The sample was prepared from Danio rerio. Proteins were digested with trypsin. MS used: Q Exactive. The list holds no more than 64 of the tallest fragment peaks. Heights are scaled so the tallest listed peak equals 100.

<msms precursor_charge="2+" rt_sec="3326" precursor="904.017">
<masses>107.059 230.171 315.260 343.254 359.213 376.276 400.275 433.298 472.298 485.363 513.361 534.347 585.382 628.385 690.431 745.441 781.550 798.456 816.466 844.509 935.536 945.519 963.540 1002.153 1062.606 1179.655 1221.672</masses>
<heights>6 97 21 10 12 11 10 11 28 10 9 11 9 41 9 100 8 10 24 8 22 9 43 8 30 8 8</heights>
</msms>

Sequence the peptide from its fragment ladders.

With a charge of 2+, the precursor at m/z 904.017 amounts to 1806.019 Da as a neutral molecule.

Here is the y series, read from the C-terminus and starting from water plus a proton (19.018):
y1 376.276: +357.258 = K(+229.16)
y2 433.298: +57.022 = G
y3 534.347: +101.049 = T
y5 745.441: +211.094 = a gap that could be N + P
y6 844.509: +99.068 = V
y? 1179.655: +335.146 = a stretch of undetermined residues
MH+ minus the last y ion: 627.37 = a stretch of undetermined residues

b-ion series, N-terminus onward, starting at 1.007 (a proton):
b1 343.254: +342.247 = L/I with the terminal +229.16
b2 400.275: +57.021 = G
b3 513.361: +113.086 = L/I
b4 628.385: +115.024 = D
b6 816.466: +188.081 = a gap that could be G + M, or S + T
b7 963.540: +147.074 = F
b8 1062.606: +99.066 = V

Result: (+229.16)-LGLD{188.081}FV{211.094}TGK(+229.16), incomplete where a mass is shown. L is written for L/I.

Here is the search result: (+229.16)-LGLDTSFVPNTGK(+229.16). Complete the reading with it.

188.081: TS, 188.080 by calculation
211.094: PN, 211.096 by calculation
Peptide mass: 1806.029 Da (calculated).

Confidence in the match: 98%
Interpreted peaks: 230.171 is intact tag | 315.260 is a1 | 343.254 is b1 | 376.276 is y1 | 400.275 is b2 | 433.298 is y2 | 485.363 is a3 | 513.361 is b3 | 534.347 is y3 | 628.385 is b4 | 745.441 is y5 | 798.456 is b6-H2O | 816.466 is b6 | 844.509 is y6 | 935.536 is a7 | 945.519 is b7-H2O | 963.540 is b7 | 1062.606 is b8 | 1179.655 is y9